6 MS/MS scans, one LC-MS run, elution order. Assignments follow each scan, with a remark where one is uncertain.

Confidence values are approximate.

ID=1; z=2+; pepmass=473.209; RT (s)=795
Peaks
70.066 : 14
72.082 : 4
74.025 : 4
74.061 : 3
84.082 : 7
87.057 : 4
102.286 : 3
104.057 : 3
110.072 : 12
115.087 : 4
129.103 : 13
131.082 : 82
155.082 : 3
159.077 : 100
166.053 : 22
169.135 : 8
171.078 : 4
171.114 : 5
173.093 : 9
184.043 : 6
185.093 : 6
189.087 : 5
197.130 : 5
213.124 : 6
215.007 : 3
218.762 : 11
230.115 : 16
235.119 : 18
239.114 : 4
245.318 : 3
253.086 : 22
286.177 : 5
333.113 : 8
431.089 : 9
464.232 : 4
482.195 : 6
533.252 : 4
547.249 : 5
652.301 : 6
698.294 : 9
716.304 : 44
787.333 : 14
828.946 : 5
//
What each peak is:
* 70.07 = imm. P
* 74.06 = imm. T
* 110.07 = imm. H
* 131.08 = a2
* 159.08 = b2
* 166.05 = y1
* 189.09 = y2-CH4SO
* 230.12 = b3
* 235.12 = PH internal
* 239.11 = HT internal
* 253.09 = y2
* 464.23 = b5
* 482.20 = y4
* 698.29 = y6-H2O
* 716.30 = y6
* 787.33 = y7
Possible identities:
1. SAAPHTQSM(ox)	0.75
2. something unlisted	0.25
Observed mass: 944.403 Da

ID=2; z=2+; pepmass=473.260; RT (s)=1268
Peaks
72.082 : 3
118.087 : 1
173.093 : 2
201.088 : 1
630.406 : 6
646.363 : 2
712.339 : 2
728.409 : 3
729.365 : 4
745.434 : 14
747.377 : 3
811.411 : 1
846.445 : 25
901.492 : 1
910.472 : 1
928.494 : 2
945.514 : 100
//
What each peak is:
* 72.08 = imm. V
* 118.09 = y1
* 173.09 = a2
* 201.09 = b2
* 630.41 = y5
* 712.34 = b6-NH3
* 728.41 = y6-NH3
* 729.37 = b6
* 745.43 = y6
* 811.41 = b7-NH3
* 945.51 = precursor
Possible identities:
1. AEDRTRVV	0.95
Source protein: Polypeptide N-acetylgalactosaminyltransferase 2 (GALNT2, Q10471) | Species: Homo sapiens | Observed mass: 944.505 Da

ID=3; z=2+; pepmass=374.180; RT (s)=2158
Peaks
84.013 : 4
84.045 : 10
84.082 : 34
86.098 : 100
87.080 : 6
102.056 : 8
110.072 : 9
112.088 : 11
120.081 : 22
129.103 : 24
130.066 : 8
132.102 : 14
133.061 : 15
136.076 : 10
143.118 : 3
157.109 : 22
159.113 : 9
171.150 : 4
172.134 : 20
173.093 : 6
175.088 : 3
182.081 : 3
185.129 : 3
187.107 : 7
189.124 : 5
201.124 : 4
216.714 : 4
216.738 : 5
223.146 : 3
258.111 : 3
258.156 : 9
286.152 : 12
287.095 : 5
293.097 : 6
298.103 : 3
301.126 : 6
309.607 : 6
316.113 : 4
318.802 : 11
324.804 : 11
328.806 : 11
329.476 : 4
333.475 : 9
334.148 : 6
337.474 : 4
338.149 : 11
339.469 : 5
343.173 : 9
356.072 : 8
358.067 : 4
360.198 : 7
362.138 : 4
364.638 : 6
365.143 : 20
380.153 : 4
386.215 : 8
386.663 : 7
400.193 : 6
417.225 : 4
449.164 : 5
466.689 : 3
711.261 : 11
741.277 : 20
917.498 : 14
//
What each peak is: no assignments
Possible identities: no confident match
Observed mass: 746.345 Da

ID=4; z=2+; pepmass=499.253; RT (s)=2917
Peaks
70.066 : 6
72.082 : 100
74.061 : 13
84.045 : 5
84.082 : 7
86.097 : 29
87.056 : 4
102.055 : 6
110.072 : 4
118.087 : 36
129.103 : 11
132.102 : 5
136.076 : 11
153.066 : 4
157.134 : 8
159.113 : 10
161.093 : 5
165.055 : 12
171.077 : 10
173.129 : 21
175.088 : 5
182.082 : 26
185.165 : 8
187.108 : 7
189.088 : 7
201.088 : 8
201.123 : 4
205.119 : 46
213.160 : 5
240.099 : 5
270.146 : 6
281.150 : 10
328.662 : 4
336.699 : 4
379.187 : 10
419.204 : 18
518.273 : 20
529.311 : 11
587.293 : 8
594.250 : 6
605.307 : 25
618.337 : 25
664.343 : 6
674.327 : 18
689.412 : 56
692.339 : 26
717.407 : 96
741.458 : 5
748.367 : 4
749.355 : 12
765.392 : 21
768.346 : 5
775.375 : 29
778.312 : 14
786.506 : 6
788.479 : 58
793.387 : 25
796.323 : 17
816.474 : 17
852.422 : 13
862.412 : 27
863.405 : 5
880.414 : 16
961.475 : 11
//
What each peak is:
* 72.08 = imm. V
* 74.06 = imm. T
* 118.09 = y1
* 187.11 = y2-H2O
* 205.12 = y2
* 419.20 = b3
* 518.27 = b4
* 587.29 = b5-H2O
* 605.31 = b5
* 664.34 = a6
* 674.33 = b6-H2O
* 692.34 = b6
* 765.39 = a7
* 775.38 = b7-H2O
* 793.39 = b7
* 852.42 = a8
* 862.41 = b8-H2O
* 880.41 = b8
Possible identities:
1. RFDVSSTSV	0.98
Source protein: Protein Niban 2 (NIBAN2, Q96TA1) | Species: Homo sapiens | Observed mass: 996.491 Da

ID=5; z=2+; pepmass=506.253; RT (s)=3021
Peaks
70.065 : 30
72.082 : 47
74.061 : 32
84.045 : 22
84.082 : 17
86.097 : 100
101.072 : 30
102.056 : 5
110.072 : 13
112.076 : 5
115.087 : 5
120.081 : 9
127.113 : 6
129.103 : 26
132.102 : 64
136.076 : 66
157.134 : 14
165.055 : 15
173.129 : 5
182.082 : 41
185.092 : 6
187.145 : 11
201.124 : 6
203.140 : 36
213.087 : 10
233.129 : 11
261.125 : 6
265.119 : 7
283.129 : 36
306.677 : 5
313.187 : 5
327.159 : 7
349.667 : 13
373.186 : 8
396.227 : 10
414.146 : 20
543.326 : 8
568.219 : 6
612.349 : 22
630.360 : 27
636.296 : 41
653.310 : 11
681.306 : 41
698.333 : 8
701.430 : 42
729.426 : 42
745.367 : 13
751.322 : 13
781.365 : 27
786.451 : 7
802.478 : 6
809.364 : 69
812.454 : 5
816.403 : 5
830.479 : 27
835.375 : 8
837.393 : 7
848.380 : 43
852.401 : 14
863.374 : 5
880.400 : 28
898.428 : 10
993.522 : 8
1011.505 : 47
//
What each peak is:
* 70.07 = imm. P
* 84.05 = imm. E-H2O
* 86.10 = imm. L/I
* 101.07 = imm. Q
* 102.06 = imm. E
* 110.07 = imm. H
* 132.10 = y1
* 203.14 = y2
* 213.09 = b2-CH4SO
* 313.19 = y3-H2O
* 396.23 = PGLQ internal
* 414.15 = b3
* 568.22 = b5
* 653.31 = a6
* 681.31 = b6
* 745.37 = b7-CH4SO
* 781.37 = a7
* 809.36 = b7
* 816.40 = b8-CH4SO
* 852.40 = a8
* 863.37 = b8-NH3
* 880.40 = b8
Possible identities:
1. M(ox)EHPGLQAI	0.85
2. something unlisted	0.15
Source protein: TELO2-interacting protein 1 homolog (TTI1, O43156) | Species: Homo sapiens | Observed mass: 1010.491 Da

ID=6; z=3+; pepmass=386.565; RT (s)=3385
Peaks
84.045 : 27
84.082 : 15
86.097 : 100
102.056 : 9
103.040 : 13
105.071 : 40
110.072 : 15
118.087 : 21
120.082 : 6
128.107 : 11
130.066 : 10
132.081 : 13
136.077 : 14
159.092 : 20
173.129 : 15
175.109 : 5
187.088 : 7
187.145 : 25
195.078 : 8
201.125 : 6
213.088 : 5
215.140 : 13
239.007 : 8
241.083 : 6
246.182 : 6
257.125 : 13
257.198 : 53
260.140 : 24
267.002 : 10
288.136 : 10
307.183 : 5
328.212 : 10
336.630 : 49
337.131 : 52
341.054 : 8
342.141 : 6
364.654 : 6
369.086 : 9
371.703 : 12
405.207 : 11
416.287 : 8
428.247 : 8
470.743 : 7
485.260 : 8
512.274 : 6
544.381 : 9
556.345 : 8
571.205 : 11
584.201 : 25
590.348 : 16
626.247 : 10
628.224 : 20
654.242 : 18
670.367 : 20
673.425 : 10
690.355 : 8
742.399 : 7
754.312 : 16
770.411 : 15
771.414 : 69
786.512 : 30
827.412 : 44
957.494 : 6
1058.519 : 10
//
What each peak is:
* 84.05 = imm. E-H2O
* 84.08 = imm. K-NH3
* 86.10 = imm. L/I
* 102.06 = a1
* 118.09 = y1
* 241.08 = b2-H2O
* 246.18 = y2
* 328.21 = y6-H2O++
* 371.70 = b6++
* 416.29 = y4
* 485.26 = b4
* 544.38 = y5
* 673.43 = y6
* 742.40 = b6
* 786.51 = y7
Possible identities:
1. EEILEKGLKV	0.95
Source protein: Large ribosomal subunit protein uL5 (RPL11, P62913) | Species: Homo sapiens | Observed mass: 1156.673 Da

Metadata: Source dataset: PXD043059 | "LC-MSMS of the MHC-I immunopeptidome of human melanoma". Sample species: Homo sapiens. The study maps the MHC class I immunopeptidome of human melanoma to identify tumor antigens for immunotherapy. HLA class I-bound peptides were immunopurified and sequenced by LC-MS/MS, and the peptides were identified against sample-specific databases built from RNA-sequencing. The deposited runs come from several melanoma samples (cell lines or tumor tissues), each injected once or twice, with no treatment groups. Recorded for this sample: extract: MHC class I immunoprecipitated peptides. Measurement was carried out with no protease digestion. What were the spectra measured on? orbitrap.